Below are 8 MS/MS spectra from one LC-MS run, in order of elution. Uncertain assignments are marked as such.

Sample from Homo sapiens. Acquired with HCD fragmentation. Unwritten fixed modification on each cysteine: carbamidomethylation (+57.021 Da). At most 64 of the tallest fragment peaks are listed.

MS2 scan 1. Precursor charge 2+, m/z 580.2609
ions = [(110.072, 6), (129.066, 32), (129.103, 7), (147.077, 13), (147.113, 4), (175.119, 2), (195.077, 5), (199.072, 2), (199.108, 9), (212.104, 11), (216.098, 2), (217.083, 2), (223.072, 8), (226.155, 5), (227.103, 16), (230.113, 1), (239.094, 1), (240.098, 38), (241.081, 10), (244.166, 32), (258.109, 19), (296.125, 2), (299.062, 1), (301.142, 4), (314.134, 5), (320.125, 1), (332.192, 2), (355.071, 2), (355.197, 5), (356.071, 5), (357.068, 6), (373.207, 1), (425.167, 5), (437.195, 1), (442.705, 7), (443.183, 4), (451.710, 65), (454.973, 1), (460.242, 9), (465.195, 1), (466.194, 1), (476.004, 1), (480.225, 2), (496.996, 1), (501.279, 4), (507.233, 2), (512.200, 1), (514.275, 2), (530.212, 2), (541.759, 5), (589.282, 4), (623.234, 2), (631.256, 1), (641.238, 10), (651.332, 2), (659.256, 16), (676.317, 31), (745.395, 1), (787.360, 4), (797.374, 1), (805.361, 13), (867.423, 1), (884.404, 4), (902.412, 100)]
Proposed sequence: EQPESESEPK (confidence 0.99)
Interpreted peaks: 147.113 = y_1+; 244.166 = y_2+; 373.207 = y_3+; 460.242 = y_4+; 589.282 = y_5+; 676.317 = y_6+; 805.361 = y_7+; 902.412 = y_8+; 451.710 = y_8++; 258.109 = b_2+; 129.103 = y_1-H2O+; 226.155 = y_2-H2O+; 355.197 = y_3-H2O+; 884.404 = y_8-H2O+; 442.705 = y_8-H2O++; 240.098 = b_2-H2O+; 241.081 = b_2-NH3+; 466.194 = b_4-H2O+; 230.113 = a_2+; 199.072 = ES-H2O internal; 199.108 = PE-CO internal; 217.083 = ES internal; 227.103 = PE internal; 296.125 = PES-H2O internal; 314.134 = PES internal; 530.212 = PESES internal; 659.256 = PESESE internal

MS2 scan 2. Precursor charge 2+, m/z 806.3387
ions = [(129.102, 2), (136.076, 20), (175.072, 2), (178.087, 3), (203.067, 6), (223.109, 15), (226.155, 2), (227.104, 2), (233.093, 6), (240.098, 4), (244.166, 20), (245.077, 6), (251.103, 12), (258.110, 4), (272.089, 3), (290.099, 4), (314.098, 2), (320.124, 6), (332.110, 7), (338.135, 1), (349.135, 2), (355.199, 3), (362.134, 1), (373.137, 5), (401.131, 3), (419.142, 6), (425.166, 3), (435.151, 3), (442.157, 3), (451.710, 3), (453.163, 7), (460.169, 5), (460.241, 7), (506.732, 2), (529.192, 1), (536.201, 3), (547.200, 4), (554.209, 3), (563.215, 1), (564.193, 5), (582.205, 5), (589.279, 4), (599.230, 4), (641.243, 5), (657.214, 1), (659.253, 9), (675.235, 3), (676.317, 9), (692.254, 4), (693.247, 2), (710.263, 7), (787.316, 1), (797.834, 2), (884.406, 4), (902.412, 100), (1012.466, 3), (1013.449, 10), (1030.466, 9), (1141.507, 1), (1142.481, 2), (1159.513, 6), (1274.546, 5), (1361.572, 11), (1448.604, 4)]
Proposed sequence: YSSDEQPESESEPK (confidence 0.99)
Interpreted peaks: 244.166 = y_2+; 460.241 = y_4+; 589.279 = y_5+; 676.317 = y_6+; 902.412 = y_8+; 451.710 = y_8++; 1030.466 = y_9+; 1159.513 = y_10+; 1274.546 = y_11+; 1361.572 = y_12+; 1448.604 = y_13+; 251.103 = b_2+; 338.135 = b_3+; 453.163 = b_4+; 582.205 = b_5+; 710.263 = b_6+; 129.102 = y_1-H2O+; 226.155 = y_2-H2O+; 355.199 = y_3-H2O+; 884.406 = y_8-H2O+; 1012.466 = y_9-H2O+; 1013.449 = y_9-NH3+; 506.732 = y_9-H2O++; 1141.507 = y_10-H2O+; 1142.481 = y_10-NH3+; 233.093 = b_2-H2O+; 320.124 = b_3-H2O+; 435.151 = b_4-H2O+; 564.193 = b_5-H2O+; 692.254 = b_6-H2O+; 223.109 = a_2+; 425.166 = a_4+; 554.209 = a_5+; 175.072 = SS internal; 203.067 = SD internal; 227.104 = PE internal; 240.098 = EQ-H2O internal; 245.077 = DE internal; 258.110 = EQ internal; 272.089 = SSD-H2O internal; 290.099 = SSD internal; 314.098 = SDE-H2O internal; 332.110 = SDE internal; 373.137 = DEQ internal; 419.142 = SSDE internal; 460.169 = SDEQ internal; 659.253 = PESESE internal; 136.076 = imm(Y)

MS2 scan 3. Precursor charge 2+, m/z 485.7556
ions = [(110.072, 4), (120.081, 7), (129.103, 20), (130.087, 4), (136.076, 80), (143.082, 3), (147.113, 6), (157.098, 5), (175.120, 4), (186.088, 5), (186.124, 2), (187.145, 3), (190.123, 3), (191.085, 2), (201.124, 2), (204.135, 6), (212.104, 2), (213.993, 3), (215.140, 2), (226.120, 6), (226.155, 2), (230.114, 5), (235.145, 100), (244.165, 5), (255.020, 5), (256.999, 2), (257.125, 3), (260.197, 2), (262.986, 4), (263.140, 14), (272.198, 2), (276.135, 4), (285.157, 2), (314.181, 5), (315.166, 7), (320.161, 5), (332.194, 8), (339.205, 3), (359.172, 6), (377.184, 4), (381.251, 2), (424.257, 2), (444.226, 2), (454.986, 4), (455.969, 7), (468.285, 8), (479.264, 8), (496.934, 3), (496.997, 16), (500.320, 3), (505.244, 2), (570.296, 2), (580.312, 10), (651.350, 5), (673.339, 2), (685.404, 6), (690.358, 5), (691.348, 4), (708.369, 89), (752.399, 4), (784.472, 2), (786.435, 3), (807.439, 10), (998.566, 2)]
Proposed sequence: YVGATFQGK (confidence 0.99)
Interpreted peaks: 147.113 = y_1+; 204.135 = y_2+; 332.194 = y_3+; 479.264 = y_4+; 580.312 = y_5+; 651.350 = y_6+; 708.369 = y_7+; 807.439 = y_8+; 263.140 = b_2+; 320.161 = b_3+; 129.103 = y_1-H2O+; 130.087 = y_1-NH3+; 186.124 = y_2-H2O+; 314.181 = y_3-H2O+; 315.166 = y_3-NH3+; 690.358 = y_7-H2O+; 691.348 = y_7-NH3+; 235.145 = a_2+; 157.098 = VG internal; 186.088 = QG internal; 212.104 = GAT-H2O internal; 230.114 = GAT internal; 276.135 = FQ internal; 359.172 = TFQ-H2O internal; 377.184 = TFQ internal; 120.081 = imm(F); 136.076 = imm(Y)

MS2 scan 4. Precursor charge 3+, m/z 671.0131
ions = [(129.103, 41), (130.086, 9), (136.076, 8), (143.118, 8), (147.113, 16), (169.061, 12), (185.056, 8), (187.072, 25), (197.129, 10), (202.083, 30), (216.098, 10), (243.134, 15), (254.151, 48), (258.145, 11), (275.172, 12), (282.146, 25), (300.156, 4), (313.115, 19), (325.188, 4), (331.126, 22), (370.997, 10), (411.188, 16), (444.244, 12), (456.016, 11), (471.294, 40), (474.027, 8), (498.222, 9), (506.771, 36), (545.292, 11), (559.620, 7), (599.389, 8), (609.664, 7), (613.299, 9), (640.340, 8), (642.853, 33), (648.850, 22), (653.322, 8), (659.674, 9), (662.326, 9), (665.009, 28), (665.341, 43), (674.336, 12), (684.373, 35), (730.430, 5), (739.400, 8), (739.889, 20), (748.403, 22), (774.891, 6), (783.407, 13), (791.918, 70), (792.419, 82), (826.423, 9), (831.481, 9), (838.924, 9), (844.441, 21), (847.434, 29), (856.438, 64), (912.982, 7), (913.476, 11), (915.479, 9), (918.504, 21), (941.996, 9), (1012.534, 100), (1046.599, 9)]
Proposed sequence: EGIESQASYKIVIEGKPY (confidence 0.90)
Interpreted peaks: 648.850 = y_11++; 684.373 = y_12++; 748.403 = y_13++; 791.918 = y_14++; 856.438 = y_15++; 912.982 = y_16++; 187.072 = b_2+; 300.156 = b_3+; 653.322 = b_12++; 915.479 = b_17++; 640.340 = y_11-NH3++; 739.400 = y_13-H2O++; 739.889 = y_13-NH3++; 783.407 = y_14-NH3++; 847.434 = y_15-H2O++; 169.061 = b_2-H2O+; 282.146 = b_3-H2O+; 411.188 = b_4-H2O+; 498.222 = b_5-H2O+; 665.009 = precursor-H2O+++; 665.341 = precursor-NH3+++; 136.076 = imm(Y); 792.419 = y_14++ 13C; 913.476 = y_16++ 13C

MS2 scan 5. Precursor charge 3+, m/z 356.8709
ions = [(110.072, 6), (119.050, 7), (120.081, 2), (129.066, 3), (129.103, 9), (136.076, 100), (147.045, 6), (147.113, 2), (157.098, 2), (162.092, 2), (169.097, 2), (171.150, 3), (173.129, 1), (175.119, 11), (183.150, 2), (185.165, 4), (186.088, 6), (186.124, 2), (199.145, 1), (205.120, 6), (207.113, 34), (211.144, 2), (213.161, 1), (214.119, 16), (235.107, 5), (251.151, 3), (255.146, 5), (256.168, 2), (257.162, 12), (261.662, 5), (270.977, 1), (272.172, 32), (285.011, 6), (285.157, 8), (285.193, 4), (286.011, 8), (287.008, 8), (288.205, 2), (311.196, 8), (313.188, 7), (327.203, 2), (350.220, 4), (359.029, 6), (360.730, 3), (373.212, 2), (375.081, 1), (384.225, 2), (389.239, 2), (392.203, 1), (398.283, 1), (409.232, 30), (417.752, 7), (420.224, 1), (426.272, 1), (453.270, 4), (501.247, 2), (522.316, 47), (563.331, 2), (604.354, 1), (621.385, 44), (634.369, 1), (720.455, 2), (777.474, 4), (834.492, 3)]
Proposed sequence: YAGGVVLHPR (confidence 0.99)
Interpreted peaks: 175.119 = y_1+; 272.172 = y_2+; 409.232 = y_3+; 205.120 = y_3++; 522.316 = y_4+; 261.662 = y_4++; 621.385 = y_5+; 311.196 = y_5++; 720.455 = y_6+; 360.730 = y_6++; 777.474 = y_7+; 389.239 = y_7++; 834.492 = y_8+; 417.752 = y_8++; 453.270 = y_9++; 235.107 = b_2+; 255.146 = y_2-NH3+; 392.203 = y_3-NH3+; 604.354 = y_5-NH3+; 207.113 = a_2+; 129.066 = AG internal; 129.103 = GV-CO internal; 157.098 = GV internal; 171.150 = VV-CO internal; 185.165 = VL-CO internal; 186.088 = AGG internal; 199.145 = VV internal; 213.161 = VL internal; 214.119 = GGV internal; 251.151 = LH internal; 256.168 = GVV internal; 285.157 = AGGV internal; 313.188 = GGVV internal; 350.220 = VLH internal; 110.072 = imm(H); 136.076 = imm(Y)

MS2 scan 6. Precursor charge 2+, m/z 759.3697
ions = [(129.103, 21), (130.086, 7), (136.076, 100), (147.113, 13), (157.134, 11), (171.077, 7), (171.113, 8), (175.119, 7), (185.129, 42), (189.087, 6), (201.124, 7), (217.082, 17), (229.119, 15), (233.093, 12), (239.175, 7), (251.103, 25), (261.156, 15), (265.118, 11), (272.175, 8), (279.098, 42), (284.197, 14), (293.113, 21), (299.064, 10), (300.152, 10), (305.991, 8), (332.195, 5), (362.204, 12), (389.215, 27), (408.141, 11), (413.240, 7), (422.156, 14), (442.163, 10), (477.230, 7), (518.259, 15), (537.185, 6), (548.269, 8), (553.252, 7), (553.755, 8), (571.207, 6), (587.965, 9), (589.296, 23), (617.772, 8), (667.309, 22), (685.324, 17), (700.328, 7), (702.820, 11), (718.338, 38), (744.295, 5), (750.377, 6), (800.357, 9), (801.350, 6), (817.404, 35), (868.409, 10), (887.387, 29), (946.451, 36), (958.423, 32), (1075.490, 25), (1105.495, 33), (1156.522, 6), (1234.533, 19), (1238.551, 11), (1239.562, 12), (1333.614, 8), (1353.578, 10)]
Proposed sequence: IAVEFASDHADSQK (confidence 0.99)
Interpreted peaks: 147.113 = y_1+; 362.204 = y_3+; 477.230 = y_4+; 548.269 = y_5+; 685.324 = y_6+; 800.357 = y_7+; 887.387 = y_8+; 958.423 = y_9+; 1105.495 = y_10+; 553.252 = y_10++; 1234.533 = y_11+; 617.772 = y_11++; 1333.614 = y_12+; 667.309 = y_12++; 702.820 = y_13++; 185.129 = b_2+; 284.197 = b_3+; 413.240 = b_4+; 1156.522 = b_11+; 129.103 = y_1-H2O+; 130.086 = y_1-NH3+; 157.134 = a_2+; 553.755 = y_10++ 13C

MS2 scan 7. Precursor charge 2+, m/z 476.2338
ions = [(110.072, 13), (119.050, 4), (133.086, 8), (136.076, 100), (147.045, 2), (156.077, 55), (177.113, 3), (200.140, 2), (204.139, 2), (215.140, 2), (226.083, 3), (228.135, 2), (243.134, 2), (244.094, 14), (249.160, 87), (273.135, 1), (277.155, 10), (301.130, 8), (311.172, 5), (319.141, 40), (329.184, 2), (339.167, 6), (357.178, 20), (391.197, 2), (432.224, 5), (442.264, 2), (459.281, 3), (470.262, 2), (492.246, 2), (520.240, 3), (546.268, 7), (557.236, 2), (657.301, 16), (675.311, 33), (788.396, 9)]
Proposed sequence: YIENIYH (confidence 0.99)
Interpreted peaks: 156.077 = y_1+; 319.141 = y_2+; 432.224 = y_3+; 546.268 = y_4+; 675.311 = y_5+; 788.396 = y_6+; 277.155 = b_2+; 520.240 = b_4+; 301.130 = y_2-H2O+; 657.301 = y_5-H2O+; 249.160 = a_2+; 492.246 = a_4+; 200.140 = NI-CO internal; 215.140 = IE-CO internal; 226.083 = EN-H2O internal; 228.135 = NI internal; 243.134 = IE internal; 244.094 = EN internal; 339.167 = IEN-H2O internal; 357.178 = IEN internal; 391.197 = NIY internal; 470.262 = IENI internal; 110.072 = imm(H); 136.076 = imm(Y)

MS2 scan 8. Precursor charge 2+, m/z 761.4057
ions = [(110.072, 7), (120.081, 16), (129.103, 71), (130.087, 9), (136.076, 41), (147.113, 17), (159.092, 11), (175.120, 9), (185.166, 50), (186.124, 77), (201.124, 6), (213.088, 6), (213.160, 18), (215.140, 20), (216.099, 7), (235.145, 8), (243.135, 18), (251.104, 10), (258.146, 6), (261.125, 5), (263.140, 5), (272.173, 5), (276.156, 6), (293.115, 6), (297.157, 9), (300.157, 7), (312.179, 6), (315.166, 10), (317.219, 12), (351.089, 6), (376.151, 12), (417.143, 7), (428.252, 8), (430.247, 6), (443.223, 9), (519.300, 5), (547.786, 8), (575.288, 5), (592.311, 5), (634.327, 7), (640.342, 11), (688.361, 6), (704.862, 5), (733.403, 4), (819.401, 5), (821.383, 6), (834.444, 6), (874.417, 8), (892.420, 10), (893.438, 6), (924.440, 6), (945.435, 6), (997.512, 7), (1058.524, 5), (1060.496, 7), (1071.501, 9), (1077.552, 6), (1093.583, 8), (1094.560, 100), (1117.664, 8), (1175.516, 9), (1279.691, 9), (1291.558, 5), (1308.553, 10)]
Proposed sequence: IEGKPYTVNLMQ(deam)K (confidence 0.65); or IEGKPYTVN(deam)LMQK (confidence 0.30)
Same sequence; the site is what is uncertain.
Interpreted peaks for the leading candidate: 147.113 = y_1+; 276.156 = y_2+; 634.327 = y_5+; 733.403 = y_6+; 834.444 = y_7+; 997.512 = y_8+; 1094.560 = y_9+; 547.786 = y_9++; 1279.691 = y_11+; 640.342 = y_11++; 704.862 = y_12++; 243.135 = b_2+; 300.157 = b_3+; 428.252 = b_4+; 129.103 = y_1-H2O+; 130.087 = y_1-NH3+; 258.146 = y_2-H2O+; 215.140 = a_2+; 297.157 = EGK-H2O internal; 315.166 = EGK internal; 575.288 = PYTVN internal; 136.076 = imm(Y)